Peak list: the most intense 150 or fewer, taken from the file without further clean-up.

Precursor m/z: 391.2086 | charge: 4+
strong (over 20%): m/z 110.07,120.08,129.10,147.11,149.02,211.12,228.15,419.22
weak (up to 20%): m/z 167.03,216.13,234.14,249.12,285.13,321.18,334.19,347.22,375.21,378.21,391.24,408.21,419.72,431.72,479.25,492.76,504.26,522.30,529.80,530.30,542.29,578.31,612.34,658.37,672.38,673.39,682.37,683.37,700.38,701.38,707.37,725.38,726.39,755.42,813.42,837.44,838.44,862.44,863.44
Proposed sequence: ARFEPVHFVASSSK
Est. probability: 0.99
Modified residues: none
Precursor mass error: +0.3 ppm
Matched intensity: 71%
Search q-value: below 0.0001
Source protein: NF-kappa-B-repressing factor (Nkrf, Q8BY02)
Neutral mass: 1560.805 Da
Order taken from the database: A1-R2, P5-V6
What each peak is: 110.07 -> imm. H; 120.08 -> imm. F; 419.22 -> b7++; 129.10 -> y1-H2O; 211.12 -> b2-NH3; 228.15 -> b2; 147.11 -> y1; 408.21 -> y4; 700.38 -> b6; 234.14 -> y2; 419.72 -> b7++ isotope; 492.76 -> b8++; 321.18 -> y3; 375.21 -> b3; 431.72 -> y8++; 479.25 -> y5; 701.38 -> b6 isotope; 504.26 -> b4; 725.38 -> y7; 347.22 -> a3; 285.13 -> internal HF; 334.19 -> internal PVH; 216.13 -> y2-H2O; 578.31 -> y6; 542.29 -> b9++; 862.44 -> y8; 682.37 -> b6-H2O; 837.44 -> b7; 726.39 -> y7 isotope; 672.38 -> a6; 707.37 -> y7-H2O; 863.44 -> y8 isotope; 683.37 -> b6-H2O isotope; 673.39 -> a6 isotope; 838.44 -> b7 isotope

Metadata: Sample source (organism): Mus musculus. Sample details: material: nuclear extract; extract: GFP-trap immunoprecipitate. The proteins underwent trypsin digestion. Acquisition details: instrument Q Exactive HF-X, fragmentation HCD.